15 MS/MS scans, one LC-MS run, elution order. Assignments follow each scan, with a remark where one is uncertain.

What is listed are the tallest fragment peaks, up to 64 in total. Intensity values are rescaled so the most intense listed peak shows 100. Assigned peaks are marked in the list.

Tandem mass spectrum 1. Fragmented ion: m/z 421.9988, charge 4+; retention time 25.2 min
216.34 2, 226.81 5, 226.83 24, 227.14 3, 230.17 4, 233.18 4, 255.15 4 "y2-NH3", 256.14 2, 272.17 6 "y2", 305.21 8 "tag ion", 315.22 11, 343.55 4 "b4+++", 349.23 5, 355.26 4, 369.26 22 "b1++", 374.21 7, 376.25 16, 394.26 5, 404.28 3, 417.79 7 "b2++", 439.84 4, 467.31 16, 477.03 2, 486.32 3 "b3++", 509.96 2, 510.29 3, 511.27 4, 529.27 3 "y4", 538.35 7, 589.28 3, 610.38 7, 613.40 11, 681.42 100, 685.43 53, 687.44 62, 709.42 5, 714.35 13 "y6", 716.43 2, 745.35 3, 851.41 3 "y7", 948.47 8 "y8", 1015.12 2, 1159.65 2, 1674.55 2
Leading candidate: [TMTpro]-K[TMTpro]PHGQQQ[Deamidated]PR (50%) or [TMTpro]-K[TMTpro]PHGQQ[Deamidated]QPR (45%)
The site of the modification is ambiguous.
Protein's organism: Bdellovibrio bacteriovorus

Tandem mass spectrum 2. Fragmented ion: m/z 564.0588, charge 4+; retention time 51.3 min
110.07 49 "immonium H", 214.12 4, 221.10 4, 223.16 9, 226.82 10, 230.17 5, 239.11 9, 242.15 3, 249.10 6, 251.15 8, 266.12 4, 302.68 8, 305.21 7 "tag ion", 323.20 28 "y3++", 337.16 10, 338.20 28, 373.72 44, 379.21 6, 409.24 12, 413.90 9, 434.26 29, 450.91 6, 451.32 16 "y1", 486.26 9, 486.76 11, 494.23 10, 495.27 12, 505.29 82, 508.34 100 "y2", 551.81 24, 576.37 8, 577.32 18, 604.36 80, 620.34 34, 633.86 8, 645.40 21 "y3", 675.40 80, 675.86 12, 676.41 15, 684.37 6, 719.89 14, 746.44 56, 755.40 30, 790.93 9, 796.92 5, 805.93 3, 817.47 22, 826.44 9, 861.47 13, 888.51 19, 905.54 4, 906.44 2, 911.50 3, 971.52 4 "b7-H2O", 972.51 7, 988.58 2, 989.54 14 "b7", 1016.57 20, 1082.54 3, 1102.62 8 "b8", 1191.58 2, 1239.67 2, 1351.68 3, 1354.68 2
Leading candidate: [TMTpro]-VAISPGC[Carbamidomethyl]LN[Deamidated]ELM[Oxidation]HGK[TMTpro] via the M+2 peak (35%) or anything else (65%)

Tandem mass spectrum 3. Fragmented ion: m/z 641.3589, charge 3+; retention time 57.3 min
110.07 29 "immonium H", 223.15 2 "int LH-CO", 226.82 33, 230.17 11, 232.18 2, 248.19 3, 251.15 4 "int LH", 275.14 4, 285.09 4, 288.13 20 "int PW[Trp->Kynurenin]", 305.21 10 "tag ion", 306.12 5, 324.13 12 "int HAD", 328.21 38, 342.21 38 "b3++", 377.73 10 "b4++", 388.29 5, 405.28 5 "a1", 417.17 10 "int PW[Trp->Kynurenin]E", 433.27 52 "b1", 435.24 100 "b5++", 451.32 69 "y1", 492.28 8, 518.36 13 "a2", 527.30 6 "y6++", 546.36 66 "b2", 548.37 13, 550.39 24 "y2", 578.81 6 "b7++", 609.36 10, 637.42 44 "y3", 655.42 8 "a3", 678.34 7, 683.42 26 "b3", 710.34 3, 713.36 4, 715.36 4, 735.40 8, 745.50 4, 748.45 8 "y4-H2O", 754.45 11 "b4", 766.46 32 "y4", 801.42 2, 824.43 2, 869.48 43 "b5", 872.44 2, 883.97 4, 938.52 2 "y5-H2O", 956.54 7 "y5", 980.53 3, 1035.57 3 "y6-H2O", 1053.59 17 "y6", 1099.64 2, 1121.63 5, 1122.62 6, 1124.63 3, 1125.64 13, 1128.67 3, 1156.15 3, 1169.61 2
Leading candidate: [TMTpro]-QLHADPW[Trp->Kynurenin]ESVK[TMTpro] (90%)
Bonds covered: 10 of 10; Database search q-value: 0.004; Protein's organism: Bdellovibrio bacteriovorus

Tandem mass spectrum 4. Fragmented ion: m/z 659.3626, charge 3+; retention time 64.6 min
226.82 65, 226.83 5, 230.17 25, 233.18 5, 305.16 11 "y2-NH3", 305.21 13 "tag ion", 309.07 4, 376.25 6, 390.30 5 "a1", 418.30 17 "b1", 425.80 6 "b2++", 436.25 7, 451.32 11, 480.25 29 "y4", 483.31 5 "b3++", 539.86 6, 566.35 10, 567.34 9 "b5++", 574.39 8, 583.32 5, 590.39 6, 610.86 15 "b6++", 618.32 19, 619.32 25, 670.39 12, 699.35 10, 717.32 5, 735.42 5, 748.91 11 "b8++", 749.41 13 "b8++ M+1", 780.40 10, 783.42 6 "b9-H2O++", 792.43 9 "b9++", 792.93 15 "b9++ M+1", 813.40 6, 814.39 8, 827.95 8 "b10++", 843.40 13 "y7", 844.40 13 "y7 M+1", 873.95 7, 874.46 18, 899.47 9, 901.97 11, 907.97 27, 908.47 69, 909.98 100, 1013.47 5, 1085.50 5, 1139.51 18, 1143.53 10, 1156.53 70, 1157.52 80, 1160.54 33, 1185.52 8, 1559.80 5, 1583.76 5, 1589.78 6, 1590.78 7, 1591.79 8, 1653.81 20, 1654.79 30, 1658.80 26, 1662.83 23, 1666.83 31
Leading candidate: [TMTpro]-IK[TMTpro]DGE[Dehydrated]SFESAFR (30%) or [TMTpro]-IK[TMTpro]D[Dehydrated]GESFESAFR (5%) or anything else (65%)
The site of the modification is ambiguous.

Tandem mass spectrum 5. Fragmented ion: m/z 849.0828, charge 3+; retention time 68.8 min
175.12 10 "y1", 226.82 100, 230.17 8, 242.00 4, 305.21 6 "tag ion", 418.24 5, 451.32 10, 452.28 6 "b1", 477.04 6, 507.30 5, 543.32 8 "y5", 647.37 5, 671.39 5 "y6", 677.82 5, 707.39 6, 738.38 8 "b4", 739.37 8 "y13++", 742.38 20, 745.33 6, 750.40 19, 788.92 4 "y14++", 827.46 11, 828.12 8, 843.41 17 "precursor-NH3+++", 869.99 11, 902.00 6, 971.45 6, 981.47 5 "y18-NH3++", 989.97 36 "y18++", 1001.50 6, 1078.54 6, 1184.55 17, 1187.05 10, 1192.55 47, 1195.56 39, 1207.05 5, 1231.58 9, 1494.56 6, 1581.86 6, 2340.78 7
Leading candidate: [TMTpro]-FDGNAC[Carbamidomethyl]VLLNNNSEQPIGTR and a sodium ion in place of a proton (+21.982 Da), position not fixed by the fragments (20%) or [TMTpro]-FDGNAC[Carbamidomethyl]VILNNNSEQPIGTR with a sodium ion in place of a proton (+21.982 Da); the site is not settled (20%) or anything else (60%)
The I/L forms fit the peaks equally well.

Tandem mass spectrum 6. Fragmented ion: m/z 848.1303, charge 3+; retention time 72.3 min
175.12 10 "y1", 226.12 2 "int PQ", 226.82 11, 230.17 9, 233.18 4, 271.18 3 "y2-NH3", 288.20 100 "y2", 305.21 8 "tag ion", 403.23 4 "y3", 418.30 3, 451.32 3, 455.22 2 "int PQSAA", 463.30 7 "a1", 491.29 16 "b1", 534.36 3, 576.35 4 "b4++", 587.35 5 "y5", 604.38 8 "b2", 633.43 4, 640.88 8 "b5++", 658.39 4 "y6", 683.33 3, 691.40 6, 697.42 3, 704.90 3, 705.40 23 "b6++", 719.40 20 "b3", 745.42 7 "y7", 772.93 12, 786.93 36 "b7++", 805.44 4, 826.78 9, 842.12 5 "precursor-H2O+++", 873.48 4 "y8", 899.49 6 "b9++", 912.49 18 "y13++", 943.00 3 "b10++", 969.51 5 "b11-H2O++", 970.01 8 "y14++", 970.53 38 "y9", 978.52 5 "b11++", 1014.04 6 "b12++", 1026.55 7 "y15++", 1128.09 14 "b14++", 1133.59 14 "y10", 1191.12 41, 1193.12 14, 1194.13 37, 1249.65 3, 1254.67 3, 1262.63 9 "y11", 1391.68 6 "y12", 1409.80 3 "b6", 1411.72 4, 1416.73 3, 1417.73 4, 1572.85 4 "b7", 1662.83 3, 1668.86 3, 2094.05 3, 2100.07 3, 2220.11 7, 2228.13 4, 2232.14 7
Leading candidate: [TMTpro]-WIDK[TMTpro]EEYPQSAAIDLR (99%)
Bonds covered: 15 of 15; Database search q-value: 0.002

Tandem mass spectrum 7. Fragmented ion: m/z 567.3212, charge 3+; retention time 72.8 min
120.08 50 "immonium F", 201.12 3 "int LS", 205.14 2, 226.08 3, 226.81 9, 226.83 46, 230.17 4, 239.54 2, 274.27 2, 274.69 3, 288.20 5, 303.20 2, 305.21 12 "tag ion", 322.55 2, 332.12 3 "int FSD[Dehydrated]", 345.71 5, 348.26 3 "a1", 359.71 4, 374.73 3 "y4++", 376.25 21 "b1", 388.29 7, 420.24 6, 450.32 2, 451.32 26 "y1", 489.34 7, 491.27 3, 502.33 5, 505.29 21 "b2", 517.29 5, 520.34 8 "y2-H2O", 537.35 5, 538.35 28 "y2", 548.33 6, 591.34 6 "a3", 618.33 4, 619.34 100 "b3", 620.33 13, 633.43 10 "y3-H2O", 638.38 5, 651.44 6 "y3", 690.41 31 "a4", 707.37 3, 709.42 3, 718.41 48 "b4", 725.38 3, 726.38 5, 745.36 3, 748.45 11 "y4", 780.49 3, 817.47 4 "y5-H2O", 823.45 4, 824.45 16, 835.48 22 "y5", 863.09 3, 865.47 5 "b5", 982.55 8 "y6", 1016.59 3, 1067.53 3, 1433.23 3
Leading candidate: [TMTpro]-AENVFSD[Dehydrated]LSK[TMTpro] (70%) or [TMTpro]-AENVFSDLS[Dehydrated]K[TMTpro] (15%) or anything else (15%)
The site of the modification is ambiguous.
Protein's organism: Bdellovibrio bacteriovorus

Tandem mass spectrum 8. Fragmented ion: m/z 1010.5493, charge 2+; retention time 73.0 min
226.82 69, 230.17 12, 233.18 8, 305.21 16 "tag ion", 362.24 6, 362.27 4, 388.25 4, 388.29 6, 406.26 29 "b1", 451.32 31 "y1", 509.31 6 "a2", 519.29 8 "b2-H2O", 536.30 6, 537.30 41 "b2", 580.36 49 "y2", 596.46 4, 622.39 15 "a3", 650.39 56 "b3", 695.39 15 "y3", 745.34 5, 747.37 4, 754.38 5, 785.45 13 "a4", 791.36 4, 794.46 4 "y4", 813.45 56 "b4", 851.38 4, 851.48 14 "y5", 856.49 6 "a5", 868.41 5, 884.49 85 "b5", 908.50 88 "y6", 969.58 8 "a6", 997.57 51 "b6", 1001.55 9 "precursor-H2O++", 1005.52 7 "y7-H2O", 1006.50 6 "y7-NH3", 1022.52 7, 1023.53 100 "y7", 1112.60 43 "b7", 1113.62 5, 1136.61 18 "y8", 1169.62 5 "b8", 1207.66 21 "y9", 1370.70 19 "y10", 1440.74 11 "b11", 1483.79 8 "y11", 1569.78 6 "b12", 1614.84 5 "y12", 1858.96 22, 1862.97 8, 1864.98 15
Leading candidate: [TMTpro]-TMLYAIN[Deamidated]GGVDEK[TMTpro] (99%)
Bonds covered: 12 of 12; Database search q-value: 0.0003

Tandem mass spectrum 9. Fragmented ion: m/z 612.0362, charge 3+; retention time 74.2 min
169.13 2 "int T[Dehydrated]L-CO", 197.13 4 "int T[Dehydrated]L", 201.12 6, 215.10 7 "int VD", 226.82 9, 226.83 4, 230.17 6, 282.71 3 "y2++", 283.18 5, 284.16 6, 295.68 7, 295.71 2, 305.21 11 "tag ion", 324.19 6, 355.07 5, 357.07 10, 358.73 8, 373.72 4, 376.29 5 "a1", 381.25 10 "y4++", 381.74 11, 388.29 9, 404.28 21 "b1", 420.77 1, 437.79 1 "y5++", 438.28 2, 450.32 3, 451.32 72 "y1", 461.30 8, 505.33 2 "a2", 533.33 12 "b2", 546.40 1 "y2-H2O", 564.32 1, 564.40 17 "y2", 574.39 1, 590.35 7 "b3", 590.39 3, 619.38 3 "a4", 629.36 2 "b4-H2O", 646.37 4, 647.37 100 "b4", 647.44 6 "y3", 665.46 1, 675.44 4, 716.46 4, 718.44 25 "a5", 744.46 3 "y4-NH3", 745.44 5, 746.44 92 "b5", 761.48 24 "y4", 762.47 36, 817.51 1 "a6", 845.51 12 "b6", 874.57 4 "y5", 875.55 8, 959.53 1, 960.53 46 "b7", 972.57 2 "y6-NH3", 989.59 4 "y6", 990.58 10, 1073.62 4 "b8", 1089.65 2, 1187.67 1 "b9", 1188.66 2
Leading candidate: [TMTpro]-VEGGVVDLNT[Dehydrated]LK[TMTpro] (90%)
Bonds covered: 11 of 11; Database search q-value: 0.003

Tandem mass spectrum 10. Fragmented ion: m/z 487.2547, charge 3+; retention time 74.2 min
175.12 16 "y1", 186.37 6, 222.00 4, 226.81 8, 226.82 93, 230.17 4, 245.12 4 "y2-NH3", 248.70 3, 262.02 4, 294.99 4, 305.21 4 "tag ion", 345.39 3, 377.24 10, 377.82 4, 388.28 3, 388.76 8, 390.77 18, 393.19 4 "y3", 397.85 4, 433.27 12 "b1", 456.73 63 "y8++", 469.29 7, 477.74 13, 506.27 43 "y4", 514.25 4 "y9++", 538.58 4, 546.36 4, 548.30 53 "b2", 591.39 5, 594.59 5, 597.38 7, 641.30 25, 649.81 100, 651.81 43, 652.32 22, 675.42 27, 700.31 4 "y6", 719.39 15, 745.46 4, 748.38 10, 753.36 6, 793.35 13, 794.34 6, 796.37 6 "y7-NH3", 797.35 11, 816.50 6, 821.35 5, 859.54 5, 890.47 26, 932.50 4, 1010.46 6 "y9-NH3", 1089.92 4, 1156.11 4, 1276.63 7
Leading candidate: [TMTpro]-QDVLGDLMSR and a sodium ion in place of a proton (+21.982 Da), position not fixed by the fragments (90%)

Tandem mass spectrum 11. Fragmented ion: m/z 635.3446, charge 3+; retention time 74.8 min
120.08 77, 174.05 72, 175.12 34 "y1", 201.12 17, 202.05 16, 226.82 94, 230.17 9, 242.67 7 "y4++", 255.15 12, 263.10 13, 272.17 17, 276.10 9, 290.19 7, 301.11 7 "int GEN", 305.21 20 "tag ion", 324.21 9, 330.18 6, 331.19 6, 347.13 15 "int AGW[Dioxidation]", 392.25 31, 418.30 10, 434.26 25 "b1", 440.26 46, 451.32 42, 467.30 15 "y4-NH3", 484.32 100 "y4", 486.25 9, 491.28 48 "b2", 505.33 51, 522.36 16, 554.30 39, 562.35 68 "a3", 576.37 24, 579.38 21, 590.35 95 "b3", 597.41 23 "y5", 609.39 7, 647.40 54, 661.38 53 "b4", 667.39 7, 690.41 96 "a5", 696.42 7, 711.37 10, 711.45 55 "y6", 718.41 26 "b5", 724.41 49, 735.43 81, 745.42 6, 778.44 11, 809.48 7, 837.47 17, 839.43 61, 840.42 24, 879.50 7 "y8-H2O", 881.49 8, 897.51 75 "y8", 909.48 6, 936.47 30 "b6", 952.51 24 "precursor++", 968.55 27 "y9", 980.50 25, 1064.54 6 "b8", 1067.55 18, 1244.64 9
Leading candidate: [TMTpro]-EGVAGW[Dioxidation]AGENLPLVR (90%)
Bonds covered: 12 of 14; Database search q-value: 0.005

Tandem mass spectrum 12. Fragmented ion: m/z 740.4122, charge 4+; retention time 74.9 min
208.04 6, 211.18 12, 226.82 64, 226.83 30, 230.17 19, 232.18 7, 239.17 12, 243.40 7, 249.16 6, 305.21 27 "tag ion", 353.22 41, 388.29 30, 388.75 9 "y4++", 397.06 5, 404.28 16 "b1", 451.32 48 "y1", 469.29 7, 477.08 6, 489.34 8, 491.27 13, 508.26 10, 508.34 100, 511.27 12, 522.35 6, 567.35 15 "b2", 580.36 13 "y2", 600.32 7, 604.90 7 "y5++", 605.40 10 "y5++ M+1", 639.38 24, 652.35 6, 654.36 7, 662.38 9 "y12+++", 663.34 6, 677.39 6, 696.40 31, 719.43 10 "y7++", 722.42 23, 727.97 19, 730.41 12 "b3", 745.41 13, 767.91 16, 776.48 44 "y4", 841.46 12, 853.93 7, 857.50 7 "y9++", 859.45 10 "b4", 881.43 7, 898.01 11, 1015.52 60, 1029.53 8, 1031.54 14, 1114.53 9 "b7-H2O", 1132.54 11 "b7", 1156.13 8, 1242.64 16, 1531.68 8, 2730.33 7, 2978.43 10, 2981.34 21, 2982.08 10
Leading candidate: [TMTpro]-VYYEN[Deamidated]GTLYINDK[TMTpro]PVEK[TMTpro] (90%)
Bonds covered: 12 of 16; Protein's organism: Bdellovibrio bacteriovorus

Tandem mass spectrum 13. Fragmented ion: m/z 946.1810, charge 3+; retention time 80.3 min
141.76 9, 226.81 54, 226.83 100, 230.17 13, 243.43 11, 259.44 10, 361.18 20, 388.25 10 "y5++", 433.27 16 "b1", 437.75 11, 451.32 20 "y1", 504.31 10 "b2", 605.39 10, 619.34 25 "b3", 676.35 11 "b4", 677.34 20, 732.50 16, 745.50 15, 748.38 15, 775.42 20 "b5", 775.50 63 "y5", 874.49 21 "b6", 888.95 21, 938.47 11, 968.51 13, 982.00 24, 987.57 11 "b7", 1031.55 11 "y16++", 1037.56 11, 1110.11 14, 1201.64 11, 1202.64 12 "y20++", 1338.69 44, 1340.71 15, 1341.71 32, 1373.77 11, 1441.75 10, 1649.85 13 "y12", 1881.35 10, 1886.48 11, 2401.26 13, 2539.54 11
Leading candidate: [TMTpro]-QADGVVIVTPEYNYSVPGGLK[TMTpro], carrying a sodium ion in place of a proton (+21.982 Da) at an undetermined site (90%)

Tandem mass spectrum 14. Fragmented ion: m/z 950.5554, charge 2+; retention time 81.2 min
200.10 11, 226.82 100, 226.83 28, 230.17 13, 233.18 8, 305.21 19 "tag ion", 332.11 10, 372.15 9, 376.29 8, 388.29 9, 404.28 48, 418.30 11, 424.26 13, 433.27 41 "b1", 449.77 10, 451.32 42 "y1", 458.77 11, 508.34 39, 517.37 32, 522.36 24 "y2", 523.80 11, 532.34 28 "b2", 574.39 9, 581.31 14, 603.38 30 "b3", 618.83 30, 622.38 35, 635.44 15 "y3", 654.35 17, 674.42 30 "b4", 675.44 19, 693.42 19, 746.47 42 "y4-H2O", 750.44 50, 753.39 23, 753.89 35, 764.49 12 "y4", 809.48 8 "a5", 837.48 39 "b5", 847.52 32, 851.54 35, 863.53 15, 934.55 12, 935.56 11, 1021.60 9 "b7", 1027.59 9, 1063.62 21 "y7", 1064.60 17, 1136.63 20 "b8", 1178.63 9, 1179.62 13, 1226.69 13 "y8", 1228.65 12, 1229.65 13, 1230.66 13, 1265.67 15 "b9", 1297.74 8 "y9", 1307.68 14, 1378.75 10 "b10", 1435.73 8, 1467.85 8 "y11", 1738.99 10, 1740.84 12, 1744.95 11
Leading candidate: [TMTpro]-QVAAYLADEIAK[TMTpro] (99%)
Bonds covered: 10 of 11; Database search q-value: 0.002

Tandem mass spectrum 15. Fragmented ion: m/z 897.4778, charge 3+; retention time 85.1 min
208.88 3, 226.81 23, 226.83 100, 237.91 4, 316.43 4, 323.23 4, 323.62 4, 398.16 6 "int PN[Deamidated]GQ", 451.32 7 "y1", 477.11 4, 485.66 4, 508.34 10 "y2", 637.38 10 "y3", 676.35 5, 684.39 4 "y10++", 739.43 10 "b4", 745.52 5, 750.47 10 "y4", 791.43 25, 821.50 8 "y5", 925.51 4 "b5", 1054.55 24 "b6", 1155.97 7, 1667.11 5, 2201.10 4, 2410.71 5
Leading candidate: [TMTpro]-VYTAWEPN[Deamidated]GQLAAYAIEGK[TMTpro] (85%) or anything else (15%)
Bonds covered: 9 of 18; Protein's organism: Bdellovibrio bacteriovorus

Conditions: Proteins were digested with trypsin. Spectra from Orbitrap Fusion Lumos.